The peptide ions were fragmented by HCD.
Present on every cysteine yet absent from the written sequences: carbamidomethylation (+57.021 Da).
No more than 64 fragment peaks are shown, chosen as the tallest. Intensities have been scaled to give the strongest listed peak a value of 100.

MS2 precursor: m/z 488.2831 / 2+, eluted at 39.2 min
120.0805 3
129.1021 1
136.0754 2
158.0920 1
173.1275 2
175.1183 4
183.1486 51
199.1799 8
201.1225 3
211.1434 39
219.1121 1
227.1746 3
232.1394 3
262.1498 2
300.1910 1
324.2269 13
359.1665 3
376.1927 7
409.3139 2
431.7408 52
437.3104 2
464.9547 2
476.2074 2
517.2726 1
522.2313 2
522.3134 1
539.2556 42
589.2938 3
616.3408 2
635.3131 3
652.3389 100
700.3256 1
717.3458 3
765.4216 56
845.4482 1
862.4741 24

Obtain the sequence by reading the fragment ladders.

Neutral mass 974.552 Da (precursor m/z 488.2831, 2+).

From a start of water plus a proton (19.018), the y ions read from the C-terminal end:
y1 175.1183: +156.1005 = R
y2 262.1498: +87.0315 = S
y3 376.1927: +114.0429 = N
y4 539.2556: +163.0629 = Y
y5 652.3389: +113.0833 = L/I
y6 765.4216: +113.0827 = L/I
y7 862.4741: +97.0525 = P
From: last y ion; to: whole peptide (MH+); difference: 113.08 = L/I

b ions, from the N-terminus, starting at a proton (1.007):
b2 211.1434: +210.1361 = a gap, perhaps L/I + P
b3 324.2269: +113.0835 = L/I
b4 437.3104: +113.0835 = L/I

Match: LPILYNSR, calculated mass 974.555 Da. Telling L from I takes more than these masses.

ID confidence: 99%
Marked peaks: 136.0754 = Y immonium, 158.0920 = y1-NH3, 175.1183 = y1, 183.1486 = a2, 199.1799 = int. IL-CO, 211.1434 = b2, 227.1746 = int. IL, 262.1498 = y2, 324.2269 = b3, 359.1665 = y3-NH3, 376.1927 = y3, 409.3139 = a4, 431.7408 = y7++, 437.3104 = b4, 522.2313 = y4-NH3, 539.2556 = y4, 635.3131 = y5-NH3, 652.3389 = y5, 765.4216 = y6, 845.4482 = y7-NH3, 862.4741 = y7